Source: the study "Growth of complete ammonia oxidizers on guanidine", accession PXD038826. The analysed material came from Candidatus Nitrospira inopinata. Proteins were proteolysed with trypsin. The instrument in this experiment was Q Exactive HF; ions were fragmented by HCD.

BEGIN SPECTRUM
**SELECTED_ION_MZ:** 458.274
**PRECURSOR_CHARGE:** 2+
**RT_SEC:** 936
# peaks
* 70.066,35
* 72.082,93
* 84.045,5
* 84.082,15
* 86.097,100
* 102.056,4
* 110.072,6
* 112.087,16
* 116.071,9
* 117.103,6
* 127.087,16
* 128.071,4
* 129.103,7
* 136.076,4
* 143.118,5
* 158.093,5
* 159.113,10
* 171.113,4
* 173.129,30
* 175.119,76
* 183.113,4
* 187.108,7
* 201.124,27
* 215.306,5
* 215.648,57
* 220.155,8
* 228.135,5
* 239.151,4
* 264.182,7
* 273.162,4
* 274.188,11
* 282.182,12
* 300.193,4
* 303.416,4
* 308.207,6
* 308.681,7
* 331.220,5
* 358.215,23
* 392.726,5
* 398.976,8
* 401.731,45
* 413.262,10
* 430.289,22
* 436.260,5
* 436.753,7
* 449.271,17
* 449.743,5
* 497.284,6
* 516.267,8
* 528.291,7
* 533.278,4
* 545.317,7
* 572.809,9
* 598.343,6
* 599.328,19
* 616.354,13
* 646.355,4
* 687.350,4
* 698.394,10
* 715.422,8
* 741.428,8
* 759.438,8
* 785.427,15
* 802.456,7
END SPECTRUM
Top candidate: LSVADVRR (very strong)
Modified residues: none
Calculated mass: 914.5298 Da
Share of listed intensity explained: 69%
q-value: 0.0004
Protein match: Proteasome subunit alpha (prcA, A0A0S4L2E2)
Position in protein: 217-224
Taxon: Candidatus Nitrospira
Neutral mass: 914.533 Da
Order taken from the database: none
Fragment matches: y1 = 175.119, y2 = 331.220, y3 = 430.289, y4 = 545.317, y4 2+ = 273.162, y5 = 616.354, y5 2+ = 308.681, y6 = 715.422, y6 2+ = 358.215, y7 = 802.456, y7 2+ = 401.731, b2 = 201.124, b3 = 300.193, b7 = 741.428, y1-NH3 = 158.093, y3-NH3 = 413.262, y4-NH3 = 528.291, y5-H2O = 598.343, y5-NH3 = 599.328, y6-NH3 = 698.394, y7-NH3 = 785.427, y7-H2O 2+ = 392.726, b2-H2O = 183.113, b3-H2O = 282.182, a2 = 173.129, p-H2O 2+ = 449.271, int. VA-CO = 143.118, int. SV-CO = 159.113, int. VA = 171.113, int. SV = 187.108, immonium V = 72.082, immonium L/I = 86.097, immonium R-NH3 = 112.087